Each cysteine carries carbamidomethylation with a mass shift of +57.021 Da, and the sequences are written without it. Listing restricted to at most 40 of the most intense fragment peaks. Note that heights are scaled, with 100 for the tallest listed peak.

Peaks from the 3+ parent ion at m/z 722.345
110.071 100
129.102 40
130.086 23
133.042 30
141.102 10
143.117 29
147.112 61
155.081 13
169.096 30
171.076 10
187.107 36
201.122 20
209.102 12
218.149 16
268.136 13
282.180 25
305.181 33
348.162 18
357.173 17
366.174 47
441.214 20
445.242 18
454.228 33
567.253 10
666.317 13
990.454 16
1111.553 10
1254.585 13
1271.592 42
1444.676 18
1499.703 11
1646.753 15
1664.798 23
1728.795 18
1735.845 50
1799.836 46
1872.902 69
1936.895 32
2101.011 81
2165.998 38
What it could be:
1. DLHACQEHRPALAM[Oxidation]VDSAK - probable, 90%
Elemental formula: C89H145N29O30S2
Theoretical neutral mass: 2164.0154 Da
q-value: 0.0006
Precursor neutral mass: 2164.013 Da
Fragment matches:
147.11 → y1
218.15 → y2
305.18 → y3
1728.80 → y15
1799.84 → y16
1936.90 → y17
366.17 → b3
1499.70 → b13
1646.75 → b14
129.10 → y1-H2O
130.09 → y1-NH3
1664.80 → y15-CH4SO
1735.85 → y16-CH4SO
1872.90 → y17-CH4SO
348.16 → b3-H2O
201.12 → a2
282.18 → PAL internal
110.07 → imm(H)
133.04 → imm(C(cam))

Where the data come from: Proteolysis: trypsin. Acquisition instrument: Q Exactive. The software merged each recognised isotope cluster into one peak at charge 1.